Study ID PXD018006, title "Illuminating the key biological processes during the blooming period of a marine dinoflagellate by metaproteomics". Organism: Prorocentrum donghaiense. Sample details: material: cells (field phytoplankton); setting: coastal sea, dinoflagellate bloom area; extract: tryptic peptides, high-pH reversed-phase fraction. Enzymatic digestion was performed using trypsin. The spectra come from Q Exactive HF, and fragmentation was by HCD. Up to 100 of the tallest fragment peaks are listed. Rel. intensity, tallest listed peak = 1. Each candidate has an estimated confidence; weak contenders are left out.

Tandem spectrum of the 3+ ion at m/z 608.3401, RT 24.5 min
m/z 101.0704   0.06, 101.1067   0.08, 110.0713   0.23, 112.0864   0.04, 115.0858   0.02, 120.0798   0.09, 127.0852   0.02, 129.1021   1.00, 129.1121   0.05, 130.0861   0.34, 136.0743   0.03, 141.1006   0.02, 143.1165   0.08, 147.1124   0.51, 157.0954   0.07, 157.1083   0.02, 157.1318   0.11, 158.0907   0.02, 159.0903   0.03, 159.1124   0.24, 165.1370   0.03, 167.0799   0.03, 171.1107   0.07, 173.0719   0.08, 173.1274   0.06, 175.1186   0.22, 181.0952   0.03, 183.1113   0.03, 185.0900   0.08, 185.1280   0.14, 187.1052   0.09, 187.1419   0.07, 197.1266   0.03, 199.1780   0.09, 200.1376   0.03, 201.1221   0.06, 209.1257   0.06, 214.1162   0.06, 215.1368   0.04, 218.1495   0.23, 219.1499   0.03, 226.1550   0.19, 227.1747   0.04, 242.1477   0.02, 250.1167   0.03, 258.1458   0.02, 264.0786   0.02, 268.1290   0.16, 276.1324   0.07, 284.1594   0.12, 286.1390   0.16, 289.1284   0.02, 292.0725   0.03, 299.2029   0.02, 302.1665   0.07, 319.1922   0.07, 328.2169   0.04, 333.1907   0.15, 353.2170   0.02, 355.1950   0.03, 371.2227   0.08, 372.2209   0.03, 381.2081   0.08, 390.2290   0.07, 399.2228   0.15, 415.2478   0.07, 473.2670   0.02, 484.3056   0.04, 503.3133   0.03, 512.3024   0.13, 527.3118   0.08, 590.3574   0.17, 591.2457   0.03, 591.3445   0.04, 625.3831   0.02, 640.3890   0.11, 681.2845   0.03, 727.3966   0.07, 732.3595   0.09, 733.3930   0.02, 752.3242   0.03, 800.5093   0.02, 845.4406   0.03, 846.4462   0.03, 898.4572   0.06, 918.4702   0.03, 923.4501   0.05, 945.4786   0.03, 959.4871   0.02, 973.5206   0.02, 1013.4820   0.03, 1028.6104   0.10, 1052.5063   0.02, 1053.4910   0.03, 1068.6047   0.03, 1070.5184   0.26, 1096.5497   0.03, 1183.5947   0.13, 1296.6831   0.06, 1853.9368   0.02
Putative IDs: {"KPSTILIGDGNHSLATAK": 0.99}
Mods: none; Molecular formula: C79H135N23O26; Theoretical neutral mass: 1821.9949 Da; Precursor mass error: +2.0 ppm; Explained intensity: 58%; Cleavages seen: 14 of 17; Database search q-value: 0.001; Precursor neutral mass: 1821.998 Da; Order taken from the database: K1-P2, T4-I5, G10-N11
Ions assigned: a1 at 101.1067; immonium H at 110.0713; y1-H2O at 129.1021; y1-NH3 at 130.0861; y1 at 147.1124; b3^2 at 157.0954; y4-NH3^2 at 187.1052; y2-H2O at 200.1376; y2-NH3 at 201.1221; b2-NH3 at 209.1257; y2 at 218.1495; b2 at 226.1550; internal PST at 286.1390; y3-NH3 at 302.1665; y3 at 319.1922; internal TIL at 328.2169; y7-H2O^2 at 355.1950; y4-H2O at 372.2209; y4 at 390.2290; internal PSTI at 399.2228; internal STIL at 415.2478; y5 at 503.3133; internal PSTIL at 512.3024; b5 at 527.3118; y6 at 590.3574; internal PSTILI at 625.3831; b6 at 640.3890; y7 at 727.3966; y9 at 898.4572; y10 at 1013.4820; y11-H2O at 1052.5063; y11-NH3 at 1053.4910; y11 at 1070.5184; y12 at 1183.5947; y13 at 1296.6831